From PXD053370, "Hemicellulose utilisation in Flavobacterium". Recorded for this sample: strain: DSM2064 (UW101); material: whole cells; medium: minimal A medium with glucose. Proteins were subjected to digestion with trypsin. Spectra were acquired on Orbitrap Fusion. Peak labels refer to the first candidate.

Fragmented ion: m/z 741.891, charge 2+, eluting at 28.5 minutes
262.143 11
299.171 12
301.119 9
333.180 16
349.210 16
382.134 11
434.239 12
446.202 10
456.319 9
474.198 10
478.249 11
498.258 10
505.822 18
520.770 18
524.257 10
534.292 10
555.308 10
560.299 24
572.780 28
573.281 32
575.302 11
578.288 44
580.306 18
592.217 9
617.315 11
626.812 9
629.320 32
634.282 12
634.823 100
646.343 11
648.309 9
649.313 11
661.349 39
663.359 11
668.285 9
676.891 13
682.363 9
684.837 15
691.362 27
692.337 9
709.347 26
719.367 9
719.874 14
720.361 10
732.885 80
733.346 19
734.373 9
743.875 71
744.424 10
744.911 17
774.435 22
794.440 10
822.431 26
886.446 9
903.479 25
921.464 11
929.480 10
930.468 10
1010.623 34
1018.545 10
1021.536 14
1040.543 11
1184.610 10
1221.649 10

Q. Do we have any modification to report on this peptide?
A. No modifications to list.

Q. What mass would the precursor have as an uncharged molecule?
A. Multiplying (m/z − 1.00728) by 2 gives a neutral mass of 1481.767 Da.

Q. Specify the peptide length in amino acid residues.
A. Residue count: 13.

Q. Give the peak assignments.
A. 262.143 (y2 +DK); 333.180 (y3 +A); 560.299 (y5 +LN); 661.349 (y6 +T); 774.435 (y7 +L); 903.479 (y8 +E); 1040.543 (y9 +H); 520.770 (y9++); 578.288 (y10++ +D); 634.823 (y11++ +L); 691.362 (y12++ +I); 580.306 (b5); 709.347 (b6 +E); 822.431 (b7 +L); 1221.649 (b11); 886.446 (y8-NH3); 682.363 (y12-H2O++); 1018.545 (b9-H2O); 794.440 (a7); 732.885 (precursor-H2O++); 299.171 (internal LNA); 382.134 (internal DHE)

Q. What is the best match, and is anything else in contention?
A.
* TILDHELTLNADK - near certain, 99%

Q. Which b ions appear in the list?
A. b5, b6, b7 and b11.

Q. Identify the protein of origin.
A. Aldose 1-epimerase (SAMN02927916_0787, A0ABY0LB78, Flavobacterium anhuiense), residues 233 to 245 (not unique: other genes encoding it, 2).

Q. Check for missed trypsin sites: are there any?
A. Zero missed sites.

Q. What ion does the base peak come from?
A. m/z 634.823 corresponds to y11++, i.e. the last 11 residues (LDHELTLNADK), charge 2+.